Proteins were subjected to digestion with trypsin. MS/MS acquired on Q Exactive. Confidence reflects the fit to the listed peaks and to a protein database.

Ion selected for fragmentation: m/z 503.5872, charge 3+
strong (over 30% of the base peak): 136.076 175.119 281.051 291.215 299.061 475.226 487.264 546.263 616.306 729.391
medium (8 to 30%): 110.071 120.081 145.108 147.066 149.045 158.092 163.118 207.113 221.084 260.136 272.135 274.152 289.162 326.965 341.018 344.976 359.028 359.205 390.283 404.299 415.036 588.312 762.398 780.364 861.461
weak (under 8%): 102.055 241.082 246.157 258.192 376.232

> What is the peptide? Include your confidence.
[+144.1021]-DVQELYAAGENR - very high, 99%

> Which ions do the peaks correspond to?
616.306 b4, 136.076 imm Y, 546.263 y5, 729.391 b5, 475.226 y4, 487.264 b3, 175.119 y1, 780.364 y7, 145.108 whole tag, 289.162 y2, 359.205 b2, 260.136 b1, 588.312 a4, 272.135 y2-NH3, 158.092 y1-NH3, 102.055 imm E

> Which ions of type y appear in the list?
y1, y2, y4, y5 and y7.

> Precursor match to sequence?
The deviation from the calculated m/z of 503.5869 is +0.6 ppm.